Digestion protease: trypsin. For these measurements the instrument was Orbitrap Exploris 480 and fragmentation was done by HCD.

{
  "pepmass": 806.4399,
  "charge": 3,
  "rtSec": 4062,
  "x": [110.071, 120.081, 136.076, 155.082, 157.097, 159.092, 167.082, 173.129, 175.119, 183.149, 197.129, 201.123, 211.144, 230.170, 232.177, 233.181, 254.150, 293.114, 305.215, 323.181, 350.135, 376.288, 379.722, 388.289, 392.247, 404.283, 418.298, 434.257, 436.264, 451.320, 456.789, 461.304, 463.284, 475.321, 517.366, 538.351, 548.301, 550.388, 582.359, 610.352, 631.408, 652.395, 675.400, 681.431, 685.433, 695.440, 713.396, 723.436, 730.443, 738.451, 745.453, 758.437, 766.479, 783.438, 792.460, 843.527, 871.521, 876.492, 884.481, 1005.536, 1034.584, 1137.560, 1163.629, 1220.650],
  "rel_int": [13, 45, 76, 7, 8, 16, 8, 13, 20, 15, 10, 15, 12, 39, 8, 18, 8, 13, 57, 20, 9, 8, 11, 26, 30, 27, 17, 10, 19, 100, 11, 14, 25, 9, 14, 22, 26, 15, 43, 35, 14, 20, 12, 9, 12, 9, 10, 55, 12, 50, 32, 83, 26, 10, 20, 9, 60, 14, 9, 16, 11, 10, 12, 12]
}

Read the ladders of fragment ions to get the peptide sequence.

For precursor m/z 806.4399 and charge 3+: neutral mass 2416.298 Da.

y-ion ladder, read starting at the C-terminus, from H2O plus a proton (19.018):
y1 451.320: +432.302 = K(+304.21)
y2 538.351: +87.031 = S
y3 652.395: +114.044 = N
y4 783.438: +131.043 = M
y5 884.481: +101.043 = T
MH+ exceeds the last y ion by 1532.82, corresponding to a gap, not read here

b series | from N-terminus | start H+ (1.007):
b1 434.257: +433.250 = E with the terminal +304.21
b? 548.301: +114.044 = a mass that would fit N, or G + G
b? 758.437: +210.136 = maybe L/I + P; order not shown
b? 871.521: +113.084 = L/I
b? 1034.584: +163.063 = Y
b? 1163.629: +129.045 = E
b? 1220.650: +57.021 = G

Given the precursor mass, the b ion at 1220.650 and the y ion at 884.481 break bonds that are 313.18 apart: a gap, not read here

Reading, N- to C-terminus: (tmtpro)-E(114.044 Da)(210.136 Da)LYEG(313.18 Da)TMNSK(tmtpro) (unresolved stretches are given as masses). Read L as L or I.

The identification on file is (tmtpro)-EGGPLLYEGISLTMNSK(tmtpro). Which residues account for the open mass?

114.044 = GG (calculated 114.043)
210.136 = PL (calculated 210.137)
313.18 = ISL (calculated 313.200)
Peptide mass: 2416.317 Da (calculated).

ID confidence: secure, 99%
Identified fragments:
136.076  imm(Y)
305.215  tag ion
350.135  internal YEG
434.257  b1
451.320  y1
463.284  a2
538.351  y2
548.301  b3
652.395  y3
730.443  a5
758.437  b5
783.438  y4
843.527  a6
871.521  b6
884.481  y5
1034.584  b7
1163.629  b8
1220.650  b9